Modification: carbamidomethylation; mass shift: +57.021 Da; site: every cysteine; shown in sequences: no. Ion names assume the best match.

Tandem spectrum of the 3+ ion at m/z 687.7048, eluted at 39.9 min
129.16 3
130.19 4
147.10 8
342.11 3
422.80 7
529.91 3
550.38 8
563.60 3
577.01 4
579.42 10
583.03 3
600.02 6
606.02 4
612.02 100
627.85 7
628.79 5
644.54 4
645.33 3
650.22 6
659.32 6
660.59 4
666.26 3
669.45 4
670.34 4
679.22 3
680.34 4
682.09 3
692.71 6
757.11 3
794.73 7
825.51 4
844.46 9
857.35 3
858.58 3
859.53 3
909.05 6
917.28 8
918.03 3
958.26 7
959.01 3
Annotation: 147.10 is y1; 844.46 is y7; 627.85 is y11(2+); 917.28 is y16(2+); 612.02 is y16(3+); 679.22 is b6; 958.26 is b17(2+); 129.16 is y1-H2O; 579.42 is y10(2+) or y15(3+)
Match: IDPSHEKPLAEVRDEVVK
Probability: 99%
Also possible: none
Modifications: none
Molecular formula: C90H149N25O30
Monoisotopic mass: 2060.0902 Da
Precursor error: +1.1 ppm
Share of listed intensity explained: 54%
Bonds covered: 5 of 17
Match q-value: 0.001
Neutral mass: 2060.093 Da

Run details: The sample was sourced from Methylorubrum extorquens PA1. Experimental condition: strain: PA1; material: bacterial cells. Digestion of the proteins employed trypsin. MS2 spectra: HCD, acquired on Orbitrap Fusion. Low-resolution MS/MS; allow 0.5 m/z on fragment masses.